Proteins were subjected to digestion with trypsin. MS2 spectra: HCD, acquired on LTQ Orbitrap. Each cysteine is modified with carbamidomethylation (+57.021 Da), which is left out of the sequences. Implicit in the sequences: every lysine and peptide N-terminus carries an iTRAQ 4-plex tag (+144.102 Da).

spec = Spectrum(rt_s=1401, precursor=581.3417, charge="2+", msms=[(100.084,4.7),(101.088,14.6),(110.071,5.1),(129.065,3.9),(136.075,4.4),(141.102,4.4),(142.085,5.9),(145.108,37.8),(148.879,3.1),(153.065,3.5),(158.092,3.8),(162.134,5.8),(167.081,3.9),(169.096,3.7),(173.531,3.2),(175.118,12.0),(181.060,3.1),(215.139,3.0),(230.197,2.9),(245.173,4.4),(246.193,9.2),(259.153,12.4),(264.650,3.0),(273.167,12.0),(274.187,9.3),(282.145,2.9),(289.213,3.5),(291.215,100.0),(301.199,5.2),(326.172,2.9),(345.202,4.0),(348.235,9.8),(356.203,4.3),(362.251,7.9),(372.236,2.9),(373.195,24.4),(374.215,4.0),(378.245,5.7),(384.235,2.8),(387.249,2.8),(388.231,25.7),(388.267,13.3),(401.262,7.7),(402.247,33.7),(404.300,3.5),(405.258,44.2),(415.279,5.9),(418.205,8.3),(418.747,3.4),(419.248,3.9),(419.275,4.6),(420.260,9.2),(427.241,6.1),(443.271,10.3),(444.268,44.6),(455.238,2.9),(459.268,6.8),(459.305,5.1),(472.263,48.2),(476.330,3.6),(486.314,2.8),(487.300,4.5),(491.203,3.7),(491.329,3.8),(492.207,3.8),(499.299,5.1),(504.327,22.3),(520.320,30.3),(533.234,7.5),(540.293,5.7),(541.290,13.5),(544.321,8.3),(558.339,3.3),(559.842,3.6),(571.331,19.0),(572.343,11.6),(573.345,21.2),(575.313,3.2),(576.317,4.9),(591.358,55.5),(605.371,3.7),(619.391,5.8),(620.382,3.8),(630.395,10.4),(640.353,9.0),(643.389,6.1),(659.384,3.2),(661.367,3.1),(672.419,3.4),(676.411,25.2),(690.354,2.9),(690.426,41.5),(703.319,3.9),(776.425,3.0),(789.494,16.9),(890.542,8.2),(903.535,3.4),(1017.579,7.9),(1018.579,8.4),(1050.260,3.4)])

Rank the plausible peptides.
NNVVSVNK - high

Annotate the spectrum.
145.108 intact tag | 259.153 b1 | 274.187 y1-NH3 | 291.215 y1 | 345.202 a2 | 373.195 b2 | 387.249 y2-H2O | 388.231 y2-NH3 | 405.258 y2 | 443.271 y7-H2O++ | 444.268 a3 | 455.238 b3-NH3 | 472.263 b3 | 486.314 y3-H2O | 487.300 y3-NH3 | 504.327 y3 | 571.331 b4 | 572.343 parent-H2O++ | 573.345 y4-H2O | 591.358 y4 | 640.353 b5-H2O | 672.419 y5-H2O | 690.426 y5 | 789.494 y6 | 903.535 y7

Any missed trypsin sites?
The peptide contains none.

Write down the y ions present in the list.
y1, y2, y3, y4, y5, y6 and y7.